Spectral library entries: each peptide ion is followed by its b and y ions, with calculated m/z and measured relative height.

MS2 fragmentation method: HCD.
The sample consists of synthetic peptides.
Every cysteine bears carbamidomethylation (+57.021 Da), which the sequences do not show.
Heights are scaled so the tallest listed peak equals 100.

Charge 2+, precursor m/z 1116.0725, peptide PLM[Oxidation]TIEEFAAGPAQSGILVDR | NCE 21
175.119/11 (y1)
290.146/20 (y2)
358.180/12 (b3)
389.214/11 (y3)
459.227/6 (b4)
502.298/20 (y4)
572.311/19 (b5)
615.382/2 (y5)
672.404/9 (y6)
701.354/16 (b6)
759.436/14 (y7)
830.396/16 (b7)
887.495/6 (y8)
977.465/20 (b8)
1011.004/6 (y19^2)
1048.502/36 (b9)
1055.584/48 (y10)
1112.606/100 (y11)
1119.539/57 (b10)
1176.561/23 (b11)
1183.643/44 (y12)
1254.680/27 (y13)
1344.650/3 (b13)
1401.749/16 (y14)
1472.709/5 (b14)
1530.791/9 (y15)
1659.834/14 (y16)
1729.847/4 (b17)

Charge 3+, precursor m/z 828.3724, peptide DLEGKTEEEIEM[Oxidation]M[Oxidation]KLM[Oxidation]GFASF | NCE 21
166.086/56 (y1)
229.118/12 (b2)
253.118/100 (y2)
324.155/31 (y3)
358.161/4 (b3)
516.230/8 (b9^2)
528.245/15 (y5)
572.772/10 (b10^2)
637.293/9 (b11^2)
670.290/4 (y11^2)
675.281/11 (y6)
710.811/7 (b12^2)
788.365/6 (y7)
902.410/7 (b8)
904.918/29 (b15^2)
916.460/7 (y8)
978.436/55 (b16^2)
1006.947/22 (b17^2)
1031.453/18 (b9)
1063.478/11 (y18^2)
1063.495/11 (y9)
1080.481/55 (b18^2)
1116.000/75 (b19^2)
1144.537/22 (b10)
1159.516/38 (b20^2)
1273.579/7 (b11)

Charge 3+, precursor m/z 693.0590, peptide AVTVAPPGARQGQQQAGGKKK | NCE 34
147.113/4 (y1)
171.113/12 (b2)
272.160/18 (b3)
275.208/4 (y2)
371.229/6 (b4)
403.303/1 (y3)
442.266/3 (b5)
460.324/1 (y4)
517.346/3 (y5)
588.383/2 (y6)
681.368/14 (b14^2)
721.403/3 (y14^2)
745.397/16 (b15^2)
769.929/24 (y15^2)
780.916/3 (b16^2)
818.456/100 (y16^2)
853.974/38 (y17^2)
903.508/10 (y18^2)
954.032/15 (y19^2)
1538.851/1 (y15)

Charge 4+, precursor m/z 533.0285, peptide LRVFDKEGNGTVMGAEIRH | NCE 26
156.077/100 (y1)
213.135/5 (y3^2)
270.192/6 (b2)
277.656/5 (y4^2)
312.178/4 (y2)
313.174/15 (y5^2)
341.685/23 (y6^2)
407.205/22 (y7^2)
425.262/25 (y3)
439.570/4 (b12^3)
444.751/6 (b7^2)
456.740/4 (y8^2)
473.261/4 (b8^2)
500.253/33 (y14^3)
502.257/4 (b14^3)
516.329/8 (b4)
530.283/6 (b9^2)
535.774/7 (y10^2)
554.305/35 (y4)
558.793/5 (b10^2)
592.796/5 (y11^2)
609.317/13 (b11^2)
621.306/8 (y12^2)
625.342/24 (y5)
631.356/23 (b5)
658.679/22 (b18^3)
658.852/60 (b12^2)
682.363/65 (y6)
685.828/9 (y13^2)
724.372/8 (b13^2)
749.875/8 (y14^2)
752.882/16 (b14^2)
788.401/5 (b15^2)
813.404/18 (y7)

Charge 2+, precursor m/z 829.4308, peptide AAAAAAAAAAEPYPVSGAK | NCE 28
143.081/10 (b2)
147.113/6 (y1)
214.119/29 (b3)
218.150/2 (y2)
275.171/6 (y3)
285.156/58 (b4)
356.193/85 (b5)
362.203/20 (y4)
427.230/100 (b6)
498.267/99 (b7)
558.325/52 (y6)
569.304/79 (b8)
640.341/47 (b9)
711.378/20 (b10)
721.388/3 (y7)
758.394/3 (y17^2)
818.441/98 (y8)
840.421/11 (b11)
947.483/40 (y9)
1018.520/63 (y10)
1089.557/64 (y11)
1160.595/52 (y12)
1231.632/36 (y13)
1302.669/22 (y14)
1373.706/9 (y15)

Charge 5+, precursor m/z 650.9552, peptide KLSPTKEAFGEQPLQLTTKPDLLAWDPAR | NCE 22
172.108/3 (y3^2)
175.119/1 (y1)
229.622/2 (y4^2)
242.186/2 (b2)
246.156/1 (y2)
322.661/28 (y5^2)
329.218/3 (b3)
343.209/49 (y3)
358.180/17 (y6^2)
392.732/1 (b7^2)
414.722/3 (y7^2)
428.250/2 (b8^2)
439.566/10 (b12^3)
458.236/40 (y4)
471.917/13 (b13^3)
501.785/4 (b9^2)
509.612/9 (b14^3)
530.295/1 (b10^2)
532.963/1 (y14^3)
552.298/8 (b15^3)
575.649/2 (y15^3)
577.304/1 (y10^2)
589.993/3 (b16^3)
594.817/9 (b11^2)
613.344/1 (y16^3)
623.675/3 (b17^3)
641.351/2 (y11^2)
644.315/57 (y5)
645.695/9 (y17^3)
657.358/1 (b18^3)
658.846/100 (b12^2)
688.381/1 (y18^3)
691.875/4 (y12^2)
707.372/6 (b13^2)
715.352/36 (y6)
731.395/1 (y19^3)
742.399/18 (y13^2)
750.402/2 (y20^3)
763.914/20 (b14^2)
770.750/9 (b21^3)
798.941/29 (y14^2)
808.444/42 (b22^3)
827.944/19 (b15^2)
828.436/20 (y7)
846.139/25 (b23^3)
862.970/45 (y15^2)
869.818/23 (b24^3)
884.486/9 (b16^2)
919.512/2 (y16^2)
935.009/5 (b17^2)
968.039/2 (y17^2)
985.533/3 (b18^2)
1049.581/1 (b19^2)
1153.600/2 (y10)
1155.621/1 (b21^2)
1212.163/1 (b22^2)
1316.684/1 (b12)
1382.743/1 (y12)

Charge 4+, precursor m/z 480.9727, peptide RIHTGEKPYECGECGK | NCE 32
147.113/56 (y1)
204.129/100 (b3^2)
204.134/100 (y2)
254.653/22 (b4^2)
270.192/52 (b2)
355.633/24 (y6^2)
364.165/50 (y3)
407.251/98 (b3)
411.733/29 (b7^2)
550.213/83 (y9^2)
550.229/83 (y5)
551.233/36 (y14^3)
614.260/38 (y10^2)
707.292/27 (y12^2)
710.260/91 (y6)
757.816/23 (y13^2)
839.302/30 (y7)

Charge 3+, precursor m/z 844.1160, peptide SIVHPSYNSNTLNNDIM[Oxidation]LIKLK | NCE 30
147.113/80 (y1)
201.123/44 (b2)
260.197/63 (y2)
388.292/71 (y3)
437.251/100 (b4)
501.376/20 (y4)
600.786/60 (b11^2)
609.350/18 (y10^2)
614.460/21 (y5)
761.495/29 (y6)
898.442/29 (b8)
985.474/35 (b9)
989.606/26 (y8)
1047.549/46 (y18^2)
1099.517/59 (b10)
1103.649/39 (y9)
1200.564/39 (b11)
1217.692/73 (y10)
1313.648/27 (b12)

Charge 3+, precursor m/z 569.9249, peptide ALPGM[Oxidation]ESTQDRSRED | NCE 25
134.045/1 (y1)
185.128/13 (b2)
263.087/1 (y2)
282.181/1 (b3)
331.664/1 (y5^2)
503.731/1 (y8^2)
547.247/2 (y9^2)
611.768/2 (y10^2)
662.322/1 (y5)
685.286/3 (y11^2)
713.797/11 (y12^2)
762.323/100 (y13^2)

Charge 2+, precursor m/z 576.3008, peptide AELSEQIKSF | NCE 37
166.086/19 (y1)
201.087/100 (b2)
253.118/17 (y2)
314.171/8 (b3)
376.203/1 (y6^2)
381.213/52 (y3)
401.203/3 (b4)
494.297/13 (y4)
530.246/2 (b5)
622.356/5 (y5)
658.304/2 (b6)
751.398/6 (y6)
771.388/1 (b7)
838.430/14 (y7)
951.515/6 (y8)
986.515/1 (b9)
1080.557/1 (y9)